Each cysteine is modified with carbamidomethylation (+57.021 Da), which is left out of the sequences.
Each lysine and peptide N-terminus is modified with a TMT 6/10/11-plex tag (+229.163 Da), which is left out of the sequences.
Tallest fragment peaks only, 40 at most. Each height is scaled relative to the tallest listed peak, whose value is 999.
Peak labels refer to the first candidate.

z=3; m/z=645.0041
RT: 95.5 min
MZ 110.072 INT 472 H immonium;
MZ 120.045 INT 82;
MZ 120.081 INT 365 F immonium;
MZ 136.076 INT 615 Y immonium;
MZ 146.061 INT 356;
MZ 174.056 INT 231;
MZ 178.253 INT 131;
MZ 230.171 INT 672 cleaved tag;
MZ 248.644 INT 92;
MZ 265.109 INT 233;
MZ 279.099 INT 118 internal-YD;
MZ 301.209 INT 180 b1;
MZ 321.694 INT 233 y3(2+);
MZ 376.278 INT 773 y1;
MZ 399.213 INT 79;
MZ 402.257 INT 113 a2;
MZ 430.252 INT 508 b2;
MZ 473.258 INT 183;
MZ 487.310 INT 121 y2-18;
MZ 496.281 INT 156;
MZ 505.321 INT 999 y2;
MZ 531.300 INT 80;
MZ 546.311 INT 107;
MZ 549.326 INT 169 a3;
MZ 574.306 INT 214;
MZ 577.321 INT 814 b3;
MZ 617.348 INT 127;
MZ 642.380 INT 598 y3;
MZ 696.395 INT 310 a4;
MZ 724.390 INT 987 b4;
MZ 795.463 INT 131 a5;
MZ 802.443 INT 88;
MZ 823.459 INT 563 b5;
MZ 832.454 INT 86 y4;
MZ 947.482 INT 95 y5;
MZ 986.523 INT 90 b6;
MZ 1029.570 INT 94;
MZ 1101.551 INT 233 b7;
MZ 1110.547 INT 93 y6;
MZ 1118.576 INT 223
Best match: AEFFVYDW[Trp->Kynurenin]HEK
Assignment confidence: good
PTMs: oxidation to kynurenine on W8 | Molecular formula: C87[13C]8H131N17[15N]2O24 | Error: +4.2 ppm | Backbone bonds with an ion: 10 of 10 | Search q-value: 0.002 | Organism: Desulfitobacterium hafniense | Precursor neutral mass: 1931.990 Da | Residues the ladder does not order: none

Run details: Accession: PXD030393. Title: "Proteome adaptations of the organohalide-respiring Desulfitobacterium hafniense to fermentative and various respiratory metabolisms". The sample material stems from Desulfitobacterium hafniense DCB-2. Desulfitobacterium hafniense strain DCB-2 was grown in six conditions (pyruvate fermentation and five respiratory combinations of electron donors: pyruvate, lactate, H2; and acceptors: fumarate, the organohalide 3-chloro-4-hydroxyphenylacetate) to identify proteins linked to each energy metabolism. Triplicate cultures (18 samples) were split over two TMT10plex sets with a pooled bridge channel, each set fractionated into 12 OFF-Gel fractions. Recorded for this sample: strain: DCB-2; material: cells; extract: OFF-Gel peptide fraction; fraction: 02. The peptides result from digestion with trypsin. Instrument: Orbitrap Fusion Lumos, HCD.